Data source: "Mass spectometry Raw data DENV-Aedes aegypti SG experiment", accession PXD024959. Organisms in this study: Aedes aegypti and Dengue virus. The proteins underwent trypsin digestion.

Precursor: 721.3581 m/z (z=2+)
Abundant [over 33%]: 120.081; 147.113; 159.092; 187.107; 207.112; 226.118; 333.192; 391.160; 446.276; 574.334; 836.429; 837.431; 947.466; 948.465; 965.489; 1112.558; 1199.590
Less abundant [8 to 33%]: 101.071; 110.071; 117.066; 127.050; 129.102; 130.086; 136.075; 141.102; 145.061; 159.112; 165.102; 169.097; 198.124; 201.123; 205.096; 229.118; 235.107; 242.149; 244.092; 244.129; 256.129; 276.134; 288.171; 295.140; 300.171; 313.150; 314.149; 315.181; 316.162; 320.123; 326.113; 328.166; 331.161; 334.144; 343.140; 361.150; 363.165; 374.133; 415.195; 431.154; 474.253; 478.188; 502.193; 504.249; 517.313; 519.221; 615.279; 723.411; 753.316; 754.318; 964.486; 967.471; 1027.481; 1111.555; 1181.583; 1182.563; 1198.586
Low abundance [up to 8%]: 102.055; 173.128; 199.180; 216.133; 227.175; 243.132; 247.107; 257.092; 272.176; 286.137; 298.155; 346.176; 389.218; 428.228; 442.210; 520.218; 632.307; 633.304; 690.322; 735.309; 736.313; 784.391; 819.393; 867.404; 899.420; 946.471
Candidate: GSVSFQDFGALWK [0.99]
Modifications: none; Molecular formula: C68H96N16O19; Calculated monoisotopic mass: 1440.7038 Da; Precursor mass error: -1.5 ppm; Species: Aedes aegypti; Precursor neutral mass: 1440.702 Da; Order not shown by the fragments: G1-S2, D7-F8
Ion assignments:
101.071 → Q immonium
117.066 → a2
120.081 → F immonium
127.050 → b2-H2O
129.102 → y1-H2O
130.086 → y1-NH3
145.061 → b2
147.113 → y1
159.092 → W immonium
159.112 → internal SV-CO
169.097 → internal SV-H2O
187.107 → internal SV
205.096 → internal FG
207.112 → internal SF-CO
216.133 → a3
226.118 → b3-H2O
235.107 → internal SF
242.149 → internal GAL
244.092 → internal QD
244.129 → b3
272.176 → internal LW-CO
276.134 → internal FQ
300.171 → internal LW
313.150 → b4-H2O
315.181 → y2-H2O
316.162 → y2-NH3
320.123 → internal DFG
331.161 → b4
333.192 → y2
363.165 → internal SFQ
389.218 → internal FGAL
391.160 → internal FQD
428.228 → internal GALW
446.276 → y3
517.313 → y4
574.334 → y5
836.429 → y7
946.471 → y8-H2O
947.466 → y8-NH3
964.486 → y8
1111.555 → y9
1198.586 → y10